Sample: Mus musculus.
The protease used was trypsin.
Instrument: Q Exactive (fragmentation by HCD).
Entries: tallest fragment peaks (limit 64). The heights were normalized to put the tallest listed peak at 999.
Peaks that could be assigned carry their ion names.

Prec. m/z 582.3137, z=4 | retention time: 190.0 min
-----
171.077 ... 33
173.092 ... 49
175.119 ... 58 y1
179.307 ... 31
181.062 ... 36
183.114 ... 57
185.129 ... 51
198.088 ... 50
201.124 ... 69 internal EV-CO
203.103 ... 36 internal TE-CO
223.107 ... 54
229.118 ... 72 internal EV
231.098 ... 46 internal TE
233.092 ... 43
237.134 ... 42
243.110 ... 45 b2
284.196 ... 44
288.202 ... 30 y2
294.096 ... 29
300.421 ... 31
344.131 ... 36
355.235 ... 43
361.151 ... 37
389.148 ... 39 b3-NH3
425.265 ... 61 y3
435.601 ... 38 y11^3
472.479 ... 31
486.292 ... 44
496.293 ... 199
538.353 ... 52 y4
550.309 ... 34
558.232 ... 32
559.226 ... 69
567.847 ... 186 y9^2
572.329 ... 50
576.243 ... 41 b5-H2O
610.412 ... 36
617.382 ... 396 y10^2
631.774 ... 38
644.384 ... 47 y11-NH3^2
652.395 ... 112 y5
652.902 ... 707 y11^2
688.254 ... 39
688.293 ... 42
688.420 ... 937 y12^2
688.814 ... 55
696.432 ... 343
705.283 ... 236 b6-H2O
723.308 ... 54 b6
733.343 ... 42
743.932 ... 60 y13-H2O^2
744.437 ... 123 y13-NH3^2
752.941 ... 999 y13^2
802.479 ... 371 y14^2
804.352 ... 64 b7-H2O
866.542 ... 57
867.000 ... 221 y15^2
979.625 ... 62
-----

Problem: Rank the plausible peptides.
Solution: QNYSTEVEAAVNRLVNLHLR
Confidence in the match: 0.99

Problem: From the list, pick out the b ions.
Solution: b2 and b6.